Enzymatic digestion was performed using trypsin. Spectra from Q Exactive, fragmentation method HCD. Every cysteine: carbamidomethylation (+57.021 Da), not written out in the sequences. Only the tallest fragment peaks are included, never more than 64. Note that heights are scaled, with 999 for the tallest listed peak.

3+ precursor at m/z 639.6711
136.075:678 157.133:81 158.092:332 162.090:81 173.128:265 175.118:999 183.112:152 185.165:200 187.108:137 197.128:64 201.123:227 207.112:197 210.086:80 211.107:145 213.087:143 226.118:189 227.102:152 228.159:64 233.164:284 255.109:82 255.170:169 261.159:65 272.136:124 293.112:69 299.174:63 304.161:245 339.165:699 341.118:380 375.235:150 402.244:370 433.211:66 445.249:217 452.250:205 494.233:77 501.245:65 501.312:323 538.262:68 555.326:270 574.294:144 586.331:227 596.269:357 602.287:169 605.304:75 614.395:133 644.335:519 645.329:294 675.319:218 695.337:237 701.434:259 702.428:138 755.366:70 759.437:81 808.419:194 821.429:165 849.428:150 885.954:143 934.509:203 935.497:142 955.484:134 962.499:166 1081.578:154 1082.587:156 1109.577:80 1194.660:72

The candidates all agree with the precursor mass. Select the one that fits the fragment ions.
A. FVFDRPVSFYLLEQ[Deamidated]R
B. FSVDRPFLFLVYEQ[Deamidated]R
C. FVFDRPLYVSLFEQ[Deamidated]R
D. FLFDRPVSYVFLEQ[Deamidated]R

Option B.

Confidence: 0.99
Ion assignments: y1 (175.12), y5-H2O 2+ (339.17), imm. Y (136.08), y4 (596.27), y1-NH3 (158.09), y2 (304.16), y5 (695.34), a8 (934.51), a2 (207.11), y6 (808.42), b8 (962.50), a7 (821.43), a9 iso1 (1082.59), a9 (1081.58), b7 (849.43), y7 (955.48), b9 (1109.58), b5 (605.30), y3 (433.21)